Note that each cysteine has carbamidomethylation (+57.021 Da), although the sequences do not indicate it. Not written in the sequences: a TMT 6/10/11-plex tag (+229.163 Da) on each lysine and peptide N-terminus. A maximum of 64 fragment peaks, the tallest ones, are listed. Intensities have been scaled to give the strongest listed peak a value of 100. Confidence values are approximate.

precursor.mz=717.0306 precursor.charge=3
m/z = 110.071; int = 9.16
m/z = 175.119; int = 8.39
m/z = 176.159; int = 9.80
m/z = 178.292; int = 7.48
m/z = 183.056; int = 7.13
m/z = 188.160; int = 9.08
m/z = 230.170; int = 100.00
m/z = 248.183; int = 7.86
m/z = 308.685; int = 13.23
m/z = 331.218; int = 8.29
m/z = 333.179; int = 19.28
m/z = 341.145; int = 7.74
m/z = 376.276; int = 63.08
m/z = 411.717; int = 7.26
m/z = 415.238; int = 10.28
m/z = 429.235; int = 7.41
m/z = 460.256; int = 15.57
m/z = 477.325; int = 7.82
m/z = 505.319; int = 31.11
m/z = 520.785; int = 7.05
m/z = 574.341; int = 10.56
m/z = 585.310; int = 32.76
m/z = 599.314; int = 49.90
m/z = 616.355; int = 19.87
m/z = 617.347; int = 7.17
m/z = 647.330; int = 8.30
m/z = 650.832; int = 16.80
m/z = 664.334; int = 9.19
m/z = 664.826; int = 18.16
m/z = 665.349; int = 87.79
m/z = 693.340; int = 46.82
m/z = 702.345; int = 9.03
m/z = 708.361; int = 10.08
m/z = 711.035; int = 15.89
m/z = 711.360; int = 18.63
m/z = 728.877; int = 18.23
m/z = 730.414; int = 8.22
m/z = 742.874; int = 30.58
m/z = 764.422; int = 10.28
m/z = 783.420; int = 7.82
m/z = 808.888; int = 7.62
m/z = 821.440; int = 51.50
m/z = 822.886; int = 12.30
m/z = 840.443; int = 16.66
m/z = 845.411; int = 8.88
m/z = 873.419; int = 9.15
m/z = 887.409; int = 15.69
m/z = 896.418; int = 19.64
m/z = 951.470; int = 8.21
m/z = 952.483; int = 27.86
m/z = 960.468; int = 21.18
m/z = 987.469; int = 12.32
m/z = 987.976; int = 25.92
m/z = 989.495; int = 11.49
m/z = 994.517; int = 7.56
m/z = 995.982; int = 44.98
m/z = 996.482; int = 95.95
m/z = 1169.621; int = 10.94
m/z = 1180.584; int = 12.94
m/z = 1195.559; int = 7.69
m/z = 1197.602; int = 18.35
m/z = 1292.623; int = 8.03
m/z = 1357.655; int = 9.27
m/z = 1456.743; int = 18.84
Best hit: TERPSGPGGEMGVCEK (0.99)
Modifications: only the fixed ones | Formula: C83[13C]8H151N23[15N]2O30S2 | Calculated monoisotopic mass: 2148.0709 Da | Error: -0.4 ppm | Matched intensity: 60% | Backbone bonds with an ion: 11 of 15 | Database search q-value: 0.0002 | Measured neutral mass: 2148.070 Da | Order not shown by the fragments: P4-G6, G8-E10
Assignments:
tag ion: 230.170
y3: 665.349
y1: 376.276
y5: 821.440
b10 2+: 599.314
b12 2+: 693.340
y2: 505.319
b13 2+: 742.874
y6: 952.483
b3: 616.355
y3 2+: 333.179
prec-NH3 3+: 711.360
b10: 1197.602
b11 2+: 664.826
b6-NH3: 840.443
prec-H2O 3+: 711.035
b15 2+: 887.409
b2: 460.256
b3 2+: 308.685
b10-NH3: 1180.584
b14 2+: 822.886
y4: 764.422
y14 2+: 845.411
y3-H2O: 647.330
b1: 331.218
y10: 1292.623
b5-NH3: 783.420
int PGGE: 341.145
y9: 1195.559
b8-NH3: 994.517
b6 2+: 429.235

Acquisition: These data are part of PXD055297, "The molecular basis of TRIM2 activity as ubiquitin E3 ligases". The study covers Homo sapiens and Mus musculus. Digestion enzyme: trypsin. Acquired with HCD fragmentation.